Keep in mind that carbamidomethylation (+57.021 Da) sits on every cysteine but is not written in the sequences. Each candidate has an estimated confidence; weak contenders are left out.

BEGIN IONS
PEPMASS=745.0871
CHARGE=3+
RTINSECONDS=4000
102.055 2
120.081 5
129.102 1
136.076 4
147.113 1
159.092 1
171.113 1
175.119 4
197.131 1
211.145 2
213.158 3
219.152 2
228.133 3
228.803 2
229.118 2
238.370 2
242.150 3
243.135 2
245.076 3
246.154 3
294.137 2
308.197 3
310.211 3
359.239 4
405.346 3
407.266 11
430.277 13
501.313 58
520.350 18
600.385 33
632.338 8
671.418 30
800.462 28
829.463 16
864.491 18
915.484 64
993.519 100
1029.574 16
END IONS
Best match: LVPPLVITNEEIDEAVAAIAR - 0.99
Calculated monoisotopic mass: 2232.2365 Da
Mass error: +1.3 ppm
Matched intensity: 61%
Cleavages seen: 13 of 20
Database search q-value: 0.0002
Source protein: Acetylornithine aminotransferase (A6XGV6)
Location: 160-180
Residues the ladder does not order: L1-V2, V6-I12
Peak annotations:
915.484  y9
501.313  y5
600.385  y6
671.418  y7
800.462  y8
520.350  b5
430.277  y4
407.266  b4
175.119  y1
359.239  y3
242.150  int AVA
245.076  int DE
213.158  b2
308.197  int PPL
246.154  y2
310.211  b3
243.135  int EI
211.145  int PL
229.118  int ID
102.055  E immonium
171.113  int AV

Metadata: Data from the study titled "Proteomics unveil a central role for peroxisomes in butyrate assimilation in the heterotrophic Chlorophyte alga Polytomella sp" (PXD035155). Biological source: Polytomella sp. SAG 198.80. Conditions of this sample: strain: SAG 198.80; material: cells; medium: HBP medium with butyrate (1 gC/L); time: exponential growth phase. Proteins were proteolysed with trypsin. Measured on Q Exactive HF.